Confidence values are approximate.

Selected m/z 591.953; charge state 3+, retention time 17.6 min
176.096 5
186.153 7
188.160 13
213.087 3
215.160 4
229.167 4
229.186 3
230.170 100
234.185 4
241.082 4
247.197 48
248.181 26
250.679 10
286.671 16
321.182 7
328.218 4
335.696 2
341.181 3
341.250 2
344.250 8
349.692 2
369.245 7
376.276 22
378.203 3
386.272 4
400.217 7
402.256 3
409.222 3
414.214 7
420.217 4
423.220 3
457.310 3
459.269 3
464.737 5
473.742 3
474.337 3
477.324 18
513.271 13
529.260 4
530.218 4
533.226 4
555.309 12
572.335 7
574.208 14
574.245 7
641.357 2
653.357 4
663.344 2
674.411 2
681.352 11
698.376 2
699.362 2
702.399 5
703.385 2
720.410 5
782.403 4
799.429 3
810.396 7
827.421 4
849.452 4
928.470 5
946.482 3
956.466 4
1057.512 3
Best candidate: [TMT6plex]-RADS[Phospho]GEEENTK[TMT6plex]
Est. probability: 0.99
Mods: a TMT 6/10/11-plex tag on the N-terminus, phosphorylation on S4 and a TMT 6/10/11-plex tag on K11; Elemental formula: C63[13C]8H119N18[15N]2O30P; Monoisotopic mass: 1772.8348 Da; Cleavages seen: 7 of 10; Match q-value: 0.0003; Organism: Homo sapiens
Labelled peaks:
376.28: y1
477.32: y2
720.41: y4
849.45: y5
386.27: b1
457.31: b2
572.34: b3
286.67: b3 2+
702.40: y4-H2O
703.39: y4-NH3
555.31: b3-NH3
641.36: b4-H3PO4
321.18: b4-H3PO4 2+
698.38: b5-H3PO4
349.69: b5-H3PO4 2+
827.42: b6-H3PO4
414.21: b6-H3PO4 2+
956.47: b7-H3PO4
230.17: cleaved tag

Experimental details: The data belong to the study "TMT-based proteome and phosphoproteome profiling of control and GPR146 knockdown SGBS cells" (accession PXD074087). Organism(s): Homo sapiens. The study asks how the orphan receptor GPR146 shapes protein abundance and phosphorylation signalling in human SGBS preadipocytes. Control and GPR146 knockdown cells (three replicates each) were multiplexed with TMT6plex and analysed as total proteome input and as TiO2-enriched phosphopeptides, each fractionated by high-pH reversed phase. Experimental condition: strain: SGBS; material: preadipocyte cells; extract: TiO2-enriched phosphopeptides; multiplexed conditions: control and GPR146 knockdown, 3 replicates each. Proteolytic enzyme: trypsin. Acquired on Orbitrap Fusion Lumos with HCD.